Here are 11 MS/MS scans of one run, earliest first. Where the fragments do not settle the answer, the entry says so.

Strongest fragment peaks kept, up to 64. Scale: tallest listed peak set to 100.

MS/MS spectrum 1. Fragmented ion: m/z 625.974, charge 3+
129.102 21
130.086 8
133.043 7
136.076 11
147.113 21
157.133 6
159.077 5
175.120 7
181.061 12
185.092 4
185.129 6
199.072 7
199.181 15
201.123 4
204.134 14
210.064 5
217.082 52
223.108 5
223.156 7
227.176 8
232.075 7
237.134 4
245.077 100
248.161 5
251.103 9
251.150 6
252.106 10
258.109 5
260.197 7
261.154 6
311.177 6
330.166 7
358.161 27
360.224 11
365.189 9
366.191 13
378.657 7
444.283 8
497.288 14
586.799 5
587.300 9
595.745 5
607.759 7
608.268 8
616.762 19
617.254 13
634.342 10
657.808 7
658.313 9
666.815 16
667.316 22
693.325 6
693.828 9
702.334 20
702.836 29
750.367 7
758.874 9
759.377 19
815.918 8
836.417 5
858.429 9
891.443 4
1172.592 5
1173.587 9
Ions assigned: 129.102: y1-H2O, 130.086: y1-NH3, 133.043: immonium C(cam), 147.113: y1, 157.133: internal IA-CO, 185.129: internal IA, 199.181: internal II-CO, 201.123: internal SI, 204.134: y2, 217.082: a2, 227.176: internal II, 232.075: internal AC(+57.02), 245.077: b2, 330.166: a3, 358.161: b3, 360.224: y4, 497.288: y5, 586.799: y12++, 587.300: y12++ M+1, 634.342: y6, 657.808: y13-H2O++, 658.313: y13-H2O++ M+1, 666.815: y13++, 667.316: y13++ M+1, 693.325: y14-H2O++, 693.828: y14-H2O++ M+1, 702.334: y14++, 702.836: y14++ M+1, 750.367: y15-NH3++, 758.874: y15++, 759.377: y15++ M+1, 858.429: y8, 1172.592: y12, 1173.587: y12 M+1
What it could be:
- DEIIAC(+57.02)GGSISHHHGVGK selected as M+2 (confident, 99%)
Molecular formula: C78H124N26O26S

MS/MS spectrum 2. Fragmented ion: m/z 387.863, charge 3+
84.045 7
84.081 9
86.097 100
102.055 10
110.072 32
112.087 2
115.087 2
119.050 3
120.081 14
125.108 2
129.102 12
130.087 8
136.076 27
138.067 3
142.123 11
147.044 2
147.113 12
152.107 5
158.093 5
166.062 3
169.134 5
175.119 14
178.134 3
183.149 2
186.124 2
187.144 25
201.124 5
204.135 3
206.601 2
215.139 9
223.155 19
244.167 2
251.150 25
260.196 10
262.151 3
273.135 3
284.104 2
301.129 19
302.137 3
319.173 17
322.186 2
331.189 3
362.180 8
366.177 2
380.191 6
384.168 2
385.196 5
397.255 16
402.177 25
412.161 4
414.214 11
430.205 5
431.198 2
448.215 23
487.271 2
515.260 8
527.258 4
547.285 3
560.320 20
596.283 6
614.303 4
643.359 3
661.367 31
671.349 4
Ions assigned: 84.045: immonium E-H2O, 86.097: immonium L/I, 102.055: immonium E, 110.072: immonium H, 112.087: immonium R-NH3, 120.081: immonium F, 158.093: y1-NH3, 175.119: y1, 223.155: a2, 251.150: b2, 262.151: y2, 319.173: y3, 362.180: b3-H2O, 380.191: b3, 430.205: y4-H2O, 448.215: y4, 527.258: b4, 547.285: y5, 596.283: b5-H2O
What it could be:
- HIEFSVEGSR selected as M+1 (confident, 99%)
Molecular formula: C50H77N15O17

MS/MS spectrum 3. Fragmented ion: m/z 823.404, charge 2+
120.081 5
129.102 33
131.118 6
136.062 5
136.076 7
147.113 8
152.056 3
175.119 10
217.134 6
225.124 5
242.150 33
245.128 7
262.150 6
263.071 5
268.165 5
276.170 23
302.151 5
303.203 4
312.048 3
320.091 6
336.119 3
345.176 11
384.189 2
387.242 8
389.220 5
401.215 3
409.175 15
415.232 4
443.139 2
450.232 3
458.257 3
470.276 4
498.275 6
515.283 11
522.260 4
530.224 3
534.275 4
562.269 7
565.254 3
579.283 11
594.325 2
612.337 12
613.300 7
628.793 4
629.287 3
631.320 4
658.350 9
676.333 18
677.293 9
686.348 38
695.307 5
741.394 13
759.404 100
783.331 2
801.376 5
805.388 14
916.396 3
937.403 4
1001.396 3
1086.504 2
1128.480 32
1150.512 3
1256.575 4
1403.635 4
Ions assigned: 120.081: immonium F, 175.119: y1, 225.124: b2-NH3, 242.150: b2, 384.189: y3-NH3, 389.220: b3, 401.215: y3, 443.139: internal PDDD, 628.793: y11++, 686.348: y6, 801.376: y7, 916.396: y8, 1128.480: y10, 1256.575: y11, 1403.635: y12
What it could be:
- IQFKPDDDPSTPER selected as M+1 (confident, 99%)
Molecular formula: C71H109N19O26

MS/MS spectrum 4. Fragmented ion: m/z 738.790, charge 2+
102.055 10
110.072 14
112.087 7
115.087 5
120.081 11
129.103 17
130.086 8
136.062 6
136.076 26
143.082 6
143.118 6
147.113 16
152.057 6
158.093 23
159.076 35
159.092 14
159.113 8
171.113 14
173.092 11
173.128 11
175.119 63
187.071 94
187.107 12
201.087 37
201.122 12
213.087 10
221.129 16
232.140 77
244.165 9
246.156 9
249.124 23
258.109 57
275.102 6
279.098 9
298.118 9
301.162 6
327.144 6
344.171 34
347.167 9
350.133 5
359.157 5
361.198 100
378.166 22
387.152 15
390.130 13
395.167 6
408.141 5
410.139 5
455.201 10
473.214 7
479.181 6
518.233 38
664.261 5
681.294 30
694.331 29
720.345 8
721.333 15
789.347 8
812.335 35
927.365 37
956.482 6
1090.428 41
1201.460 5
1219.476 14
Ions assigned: 102.055: immonium E, 112.087: immonium R-NH3, 115.087: internal AA-CO, 136.076: immonium Y, 143.082: internal AA, 158.093: y1-NH3, 159.076: a2, 173.092: internal AE-CO, 175.119: y1, 187.071: b2, 201.087: internal AE, 232.140: y2, 258.109: b3, 279.098: internal YD, 347.167: y3, 359.157: a4, 387.152: b4, 390.130: internal EYD-H2O, 408.141: internal EYD, 410.139: internal YDM, 479.181: internal AEYD, 518.233: y5, 681.294: y6, 812.335: y7, 927.365: y8, 1090.428: y9, 1201.460: y10-H2O, 1219.476: y10
What it could be:
- DAAEYDMYGNN(+0.98)GR (confident, 99%)
Molecular formula: C60H85N17O25S

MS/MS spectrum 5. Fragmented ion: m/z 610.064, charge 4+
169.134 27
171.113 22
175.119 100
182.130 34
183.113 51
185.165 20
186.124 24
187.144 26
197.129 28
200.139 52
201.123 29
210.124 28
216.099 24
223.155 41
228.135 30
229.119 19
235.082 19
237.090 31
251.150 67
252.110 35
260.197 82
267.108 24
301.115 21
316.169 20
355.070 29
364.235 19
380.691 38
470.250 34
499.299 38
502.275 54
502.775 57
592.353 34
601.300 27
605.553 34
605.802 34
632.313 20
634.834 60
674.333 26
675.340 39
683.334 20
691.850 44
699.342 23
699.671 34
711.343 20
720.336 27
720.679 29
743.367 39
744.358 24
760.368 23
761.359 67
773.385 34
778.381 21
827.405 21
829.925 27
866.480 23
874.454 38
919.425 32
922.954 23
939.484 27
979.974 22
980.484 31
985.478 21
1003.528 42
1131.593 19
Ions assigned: 200.139: a2, 210.124: b2-H2O, 228.135: b2, 260.197: y2, 301.115: internal NGE, 316.169: b6-H2O++, 380.691: b7-H2O++, 502.275: y8++, 502.775: y8++ M+1, 605.553: precursor-NH3++++, 605.802: precursor-NH3++++ M+1, 632.313: b6-NH3, 634.834: y10++, 683.334: b17+++, 691.850: y11++, 699.342: y17+++, 699.671: y17+++ M+1, 760.368: b7-H2O, 761.359: b7-NH3, 773.385: y12++, 778.381: b7, 829.925: y13++, 874.454: b8-NH3, 922.954: y15++, 979.974: y16++, 980.484: y16++ M+1, 1003.528: y8, 1131.593: y9
What it could be:
- QVIHNGEIYNHQELRDTELK selected as M+1 (confident, 99%)
Molecular formula: C105H166N32O35

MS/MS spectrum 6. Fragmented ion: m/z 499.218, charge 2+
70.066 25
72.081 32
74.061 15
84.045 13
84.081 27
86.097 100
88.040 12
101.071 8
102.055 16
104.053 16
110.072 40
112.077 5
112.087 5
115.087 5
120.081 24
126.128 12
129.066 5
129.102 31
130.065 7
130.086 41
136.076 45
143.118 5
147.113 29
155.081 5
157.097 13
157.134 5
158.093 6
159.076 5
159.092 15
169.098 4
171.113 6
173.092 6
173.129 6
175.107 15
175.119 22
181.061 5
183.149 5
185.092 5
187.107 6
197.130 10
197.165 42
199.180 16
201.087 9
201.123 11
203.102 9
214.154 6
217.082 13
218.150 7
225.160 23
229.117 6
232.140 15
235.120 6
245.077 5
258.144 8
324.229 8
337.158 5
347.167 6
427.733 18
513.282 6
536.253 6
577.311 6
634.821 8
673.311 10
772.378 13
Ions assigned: -
What it could be: none found

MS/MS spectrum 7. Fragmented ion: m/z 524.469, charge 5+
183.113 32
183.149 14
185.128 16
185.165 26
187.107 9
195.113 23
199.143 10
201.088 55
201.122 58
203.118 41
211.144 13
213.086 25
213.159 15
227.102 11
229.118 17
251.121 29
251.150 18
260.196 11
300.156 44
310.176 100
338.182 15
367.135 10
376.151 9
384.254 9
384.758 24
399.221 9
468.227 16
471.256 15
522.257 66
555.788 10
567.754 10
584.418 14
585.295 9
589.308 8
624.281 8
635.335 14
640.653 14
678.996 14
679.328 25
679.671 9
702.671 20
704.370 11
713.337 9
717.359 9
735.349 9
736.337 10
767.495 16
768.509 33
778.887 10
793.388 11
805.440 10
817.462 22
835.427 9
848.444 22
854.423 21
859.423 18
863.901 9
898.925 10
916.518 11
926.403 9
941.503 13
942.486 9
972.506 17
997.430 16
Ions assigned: 300.156: b3, 310.176: y2, 338.182: internal HLS, 367.135: internal N(+0.98)GGH, 376.151: internal PDY, 399.221: b4, 522.257: y4, 635.335: y5, 640.653: y17+++, 678.996: y18+++, 679.328: y18+++ M+1, 702.671: y19+++, 859.423: y7, 972.506: y8
What it could be:
- VAEVLAN(+0.98)GGHDVTMIHLSHLPDYK selected as M+1 (probable, 85%)
- another sequence or form (unlikely, 15%)
Molecular formula: C116H181N31O36S

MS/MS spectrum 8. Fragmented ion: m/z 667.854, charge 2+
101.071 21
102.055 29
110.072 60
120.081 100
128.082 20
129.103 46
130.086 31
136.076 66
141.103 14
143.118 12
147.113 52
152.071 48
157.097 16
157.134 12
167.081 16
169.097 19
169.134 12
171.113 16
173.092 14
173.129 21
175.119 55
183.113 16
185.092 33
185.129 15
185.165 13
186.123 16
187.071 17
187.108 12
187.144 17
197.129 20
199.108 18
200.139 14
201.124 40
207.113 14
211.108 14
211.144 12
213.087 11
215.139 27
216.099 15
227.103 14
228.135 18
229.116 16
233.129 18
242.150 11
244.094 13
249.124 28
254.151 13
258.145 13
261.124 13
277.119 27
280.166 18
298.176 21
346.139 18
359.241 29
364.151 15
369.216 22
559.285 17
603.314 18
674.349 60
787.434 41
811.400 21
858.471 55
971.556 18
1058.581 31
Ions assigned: 102.055: immonium E, 136.076: immonium Y, 175.119: y1, 249.124: a2, 277.119: b2, 346.139: b3-H2O, 359.241: y3, 364.151: b3, 603.314: y5, 674.349: y6, 787.434: y7, 858.471: y8, 971.556: y9, 1058.581: y10
What it could be:
- YP(+15.99)SLAIAEDIAR (likely, 75%)
- another sequence or form (unlikely, 25%)

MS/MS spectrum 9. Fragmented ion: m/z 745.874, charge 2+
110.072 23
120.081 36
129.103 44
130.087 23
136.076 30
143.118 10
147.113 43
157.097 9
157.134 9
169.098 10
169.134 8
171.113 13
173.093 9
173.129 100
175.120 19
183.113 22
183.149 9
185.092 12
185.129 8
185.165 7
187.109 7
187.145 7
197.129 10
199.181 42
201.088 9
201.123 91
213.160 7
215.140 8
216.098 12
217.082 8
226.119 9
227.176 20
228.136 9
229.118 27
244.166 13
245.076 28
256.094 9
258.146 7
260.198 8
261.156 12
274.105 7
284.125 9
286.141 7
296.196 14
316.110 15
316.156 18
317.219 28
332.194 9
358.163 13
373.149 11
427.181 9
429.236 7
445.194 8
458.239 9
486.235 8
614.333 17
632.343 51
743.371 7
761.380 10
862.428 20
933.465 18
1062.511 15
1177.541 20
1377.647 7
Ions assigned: 129.103: y1-H2O, 130.087: y1-NH3, 143.118: internal GI-CO, 147.113: y1, 171.113: internal GI, 173.093: internal AT, 173.129: a2, 183.113: b2-H2O, 201.088: internal EA, 201.123: b2, 217.082: internal DE-CO, 229.118: internal LD, 245.076: internal DE, 260.198: y2, 296.196: b3-H2O, 317.219: y3, 358.163: internal LDE, 373.149: internal PW(+31.99)G, 429.236: b4, 445.194: internal SLDE, 458.239: y8-H2O++, 486.235: internal PW(+31.99)GI, 632.343: y5, 743.371: y6-H2O, 761.380: y6, 862.428: y7, 933.465: y8, 1062.511: y9, 1177.541: y10, 1377.647: y12
What it could be:
- ISLDEATEPW(+31.99)GIK (probable, 90%)
Molecular formula: C66H103N15O24

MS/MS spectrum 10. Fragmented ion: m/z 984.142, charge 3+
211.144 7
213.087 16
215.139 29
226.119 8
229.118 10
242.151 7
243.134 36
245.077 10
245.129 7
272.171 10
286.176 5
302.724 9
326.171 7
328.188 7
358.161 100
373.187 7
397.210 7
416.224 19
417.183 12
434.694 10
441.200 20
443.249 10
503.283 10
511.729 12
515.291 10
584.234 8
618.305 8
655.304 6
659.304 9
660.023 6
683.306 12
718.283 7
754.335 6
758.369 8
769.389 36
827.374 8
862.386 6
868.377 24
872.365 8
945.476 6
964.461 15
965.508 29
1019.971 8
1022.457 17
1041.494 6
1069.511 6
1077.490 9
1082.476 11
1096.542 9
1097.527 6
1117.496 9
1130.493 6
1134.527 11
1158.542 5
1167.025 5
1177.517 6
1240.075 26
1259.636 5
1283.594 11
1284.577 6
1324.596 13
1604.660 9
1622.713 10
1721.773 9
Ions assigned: 215.139: a2, 243.134: b2, 286.176: internal VVS, 326.171: internal DLP, 358.161: b3, 503.283: y5, 618.305: y6, 659.304: internal PDLDFA, 1019.971: y18++, 1041.494: b18++, 1077.490: y19++, 1240.075: y22++, 1283.594: y11, 1622.713: y14, 1721.773: y15
What it could be:
- LEDLPDLDFAVVSHDHYDHLDADAVK selected as M+1 (probable, 90%)
Molecular formula: C131H193N33O45

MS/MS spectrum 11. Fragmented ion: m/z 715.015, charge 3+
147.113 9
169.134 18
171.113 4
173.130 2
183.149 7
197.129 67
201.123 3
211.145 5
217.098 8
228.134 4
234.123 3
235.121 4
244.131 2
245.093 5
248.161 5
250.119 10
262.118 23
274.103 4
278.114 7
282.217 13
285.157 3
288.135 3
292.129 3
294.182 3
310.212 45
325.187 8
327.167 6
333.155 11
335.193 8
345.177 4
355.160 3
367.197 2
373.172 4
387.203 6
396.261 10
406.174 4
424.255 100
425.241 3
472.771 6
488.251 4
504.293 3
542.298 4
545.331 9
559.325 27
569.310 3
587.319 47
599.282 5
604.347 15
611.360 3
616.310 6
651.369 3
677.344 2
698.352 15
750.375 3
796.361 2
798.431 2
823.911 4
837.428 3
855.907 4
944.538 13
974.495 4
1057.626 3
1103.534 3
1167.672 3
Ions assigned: 147.113: y1, 234.123: a2, 245.093: b2-NH3, 248.161: y2, 262.118: b2, 333.155: b3, 335.193: y3, 545.331: y5, 823.911: y14-CH4SO++, 837.428: y7, 855.907: y14++, 974.495: y8, 1103.534: y9
What it could be:
- FNAVFAM(+15.99)ELEHYEPISTK selected as M+1 (probable, 90%)
Molecular formula: C98H144N22O30S

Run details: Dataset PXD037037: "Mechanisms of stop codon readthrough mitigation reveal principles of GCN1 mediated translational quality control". Species in the dataset: Caenorhabditis elegans and Homo sapiens. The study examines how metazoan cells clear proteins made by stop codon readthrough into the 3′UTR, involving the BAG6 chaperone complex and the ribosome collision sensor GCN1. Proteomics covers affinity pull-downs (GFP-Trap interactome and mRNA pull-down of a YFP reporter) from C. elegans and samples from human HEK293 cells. Protease: trypsin. Precursors were fragmented using HCD; instrument: Q Exactive HF.